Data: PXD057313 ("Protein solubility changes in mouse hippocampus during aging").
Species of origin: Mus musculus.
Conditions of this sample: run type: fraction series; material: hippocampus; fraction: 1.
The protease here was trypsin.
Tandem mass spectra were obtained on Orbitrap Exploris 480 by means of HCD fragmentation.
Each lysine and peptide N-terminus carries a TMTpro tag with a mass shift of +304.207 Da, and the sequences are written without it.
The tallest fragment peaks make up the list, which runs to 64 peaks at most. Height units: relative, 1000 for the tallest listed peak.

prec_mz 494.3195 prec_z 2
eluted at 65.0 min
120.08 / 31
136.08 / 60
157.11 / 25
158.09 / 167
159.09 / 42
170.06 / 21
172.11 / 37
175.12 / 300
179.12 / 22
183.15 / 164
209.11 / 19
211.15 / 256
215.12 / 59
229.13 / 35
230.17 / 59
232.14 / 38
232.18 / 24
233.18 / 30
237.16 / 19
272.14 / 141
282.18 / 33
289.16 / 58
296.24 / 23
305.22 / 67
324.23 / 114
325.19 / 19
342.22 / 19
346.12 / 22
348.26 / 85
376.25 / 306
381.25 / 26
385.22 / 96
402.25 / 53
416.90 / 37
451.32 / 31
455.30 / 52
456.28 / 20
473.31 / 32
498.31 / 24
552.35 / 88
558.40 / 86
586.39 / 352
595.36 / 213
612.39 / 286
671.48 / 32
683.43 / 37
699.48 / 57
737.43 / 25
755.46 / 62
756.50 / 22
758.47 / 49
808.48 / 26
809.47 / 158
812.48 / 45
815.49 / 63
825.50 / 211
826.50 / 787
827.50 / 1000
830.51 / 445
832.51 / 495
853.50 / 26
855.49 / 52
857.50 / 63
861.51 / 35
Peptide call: APLIGGR, 0.99
Chemical formula: C38[13C]7H79N11[15N]2O11; Precursor error: +4.7 ppm; Matched intensity: 36%; Bonds covered: 6 of 6; From protein: Protein phosphatase 1 regulatory inhibitor subunit 16B (Ppp1r16b, Q8VHQ3); Taxon: Mus musculus; Stretches of unproven order: none
Peak annotations:
* 157.11 = y1-H2O
* 158.09 = y1-NH3
* 175.12 = y1
* 215.12 = y2-NH3
* 232.14 = y2
* 272.14 = y3-NH3
* 289.16 = y3
* 305.22 = cleaved tag
* 324.23 = int PLI
* 348.26 = a1
* 376.25 = b1
* 381.25 = int PLIG
* 385.22 = y4-NH3
* 402.25 = y4
* 455.30 = b2-H2O
* 473.31 = b2
* 498.31 = y5-NH3
* 558.40 = a3
* 586.39 = b3
* 595.36 = y6-NH3
* 612.39 = y6
* 671.48 = a4
* 699.48 = b4
* 756.50 = b5